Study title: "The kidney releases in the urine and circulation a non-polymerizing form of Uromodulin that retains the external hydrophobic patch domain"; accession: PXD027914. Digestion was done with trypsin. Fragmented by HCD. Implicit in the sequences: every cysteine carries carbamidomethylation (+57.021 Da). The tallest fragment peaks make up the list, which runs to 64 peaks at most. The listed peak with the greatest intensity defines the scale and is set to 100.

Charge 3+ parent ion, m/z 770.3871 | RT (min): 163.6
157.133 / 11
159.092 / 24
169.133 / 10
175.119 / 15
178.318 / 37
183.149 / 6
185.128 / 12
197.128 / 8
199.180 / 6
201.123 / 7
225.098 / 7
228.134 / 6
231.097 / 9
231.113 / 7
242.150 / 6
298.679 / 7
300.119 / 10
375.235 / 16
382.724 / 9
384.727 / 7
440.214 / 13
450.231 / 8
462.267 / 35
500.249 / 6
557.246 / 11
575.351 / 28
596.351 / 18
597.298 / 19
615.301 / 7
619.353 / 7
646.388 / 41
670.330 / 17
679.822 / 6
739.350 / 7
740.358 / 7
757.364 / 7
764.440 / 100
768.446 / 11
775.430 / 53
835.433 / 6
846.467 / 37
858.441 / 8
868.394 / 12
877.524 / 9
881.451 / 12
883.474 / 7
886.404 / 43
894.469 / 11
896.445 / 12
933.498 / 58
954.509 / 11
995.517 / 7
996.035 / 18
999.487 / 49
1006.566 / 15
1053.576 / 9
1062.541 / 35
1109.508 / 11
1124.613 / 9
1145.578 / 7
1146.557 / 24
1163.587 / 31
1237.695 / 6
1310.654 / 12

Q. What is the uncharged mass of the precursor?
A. With 1.00728 as the proton mass, (m/z − 1.00728) × 3 = 2308.139 Da.

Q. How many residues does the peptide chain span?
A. Length: 21 residues.

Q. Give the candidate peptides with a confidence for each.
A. SHGQFISELFTESAEALSSLR
Conf.: 0.99

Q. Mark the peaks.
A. 933.50 -> y9, 775.43 -> y7, 999.49 -> b9, 886.40 -> b8, 646.39 -> y6, 846.47 -> y8, 1062.54 -> y10, 462.27 -> y4, 1163.59 -> y11, 575.35 -> y5, 1146.56 -> b10, 670.33 -> b6, 375.24 -> y3, 175.12 -> y1, 868.39 -> b8-H2O, 185.13 -> int(AL), 1310.65 -> y12, 557.25 -> b5, 157.13 -> int(AL-CO), 231.10 -> int(TE), 225.10 -> b2, 1145.58 -> y11-H2O, 201.12 -> int(IS), 739.35 -> b7-H2O, 757.36 -> b7, 615.30 -> b11-H2O^2, 500.25 -> b9^2, 679.82 -> b12-H2O^2

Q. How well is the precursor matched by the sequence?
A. Theoretical m/z = 770.3851, thus error = +2.6 ppm.

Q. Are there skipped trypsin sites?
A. None were missed.

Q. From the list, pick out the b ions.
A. b2, b5, b6, b7, b8, b9 and b10.

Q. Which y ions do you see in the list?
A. y1, y3, y4, y5, y6, y7, y8, y9, y10, y11 and y12.